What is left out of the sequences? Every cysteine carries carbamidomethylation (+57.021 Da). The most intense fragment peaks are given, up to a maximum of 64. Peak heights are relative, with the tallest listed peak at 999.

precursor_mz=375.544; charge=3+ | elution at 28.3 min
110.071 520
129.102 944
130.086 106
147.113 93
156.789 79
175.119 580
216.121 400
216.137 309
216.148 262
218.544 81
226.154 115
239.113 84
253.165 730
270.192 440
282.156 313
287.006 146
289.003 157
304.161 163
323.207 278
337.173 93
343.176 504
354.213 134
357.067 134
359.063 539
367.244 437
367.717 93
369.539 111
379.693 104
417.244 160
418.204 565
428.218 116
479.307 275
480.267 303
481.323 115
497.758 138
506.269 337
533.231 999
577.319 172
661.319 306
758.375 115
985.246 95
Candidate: IRPPKDNER
Assignment confidence: 99%
Other possibilities: none close
Modified residues: none; Formula: C47H81N17O15; Monoisotopic mass: 1123.6098 Da; Cleavages seen: 8 of 8; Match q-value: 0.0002; Precursor neutral mass: 1123.610 Da; Order taken from the database: none
Matched peaks:
175.119	y1
304.161	y2
418.204	y3
533.231	y4
661.319	y5
758.375	y6
379.693	y6++
428.218	y7++
506.269	y8++
270.192	b2
367.244	b3
354.213	b6++
497.758	y8-NH3++
253.165	b2-NH3
369.539	precursor-H2O+++
226.154	internal PK
323.207	internal PPK
479.307	internal RPPK

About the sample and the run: The digesting enzyme was trypsin.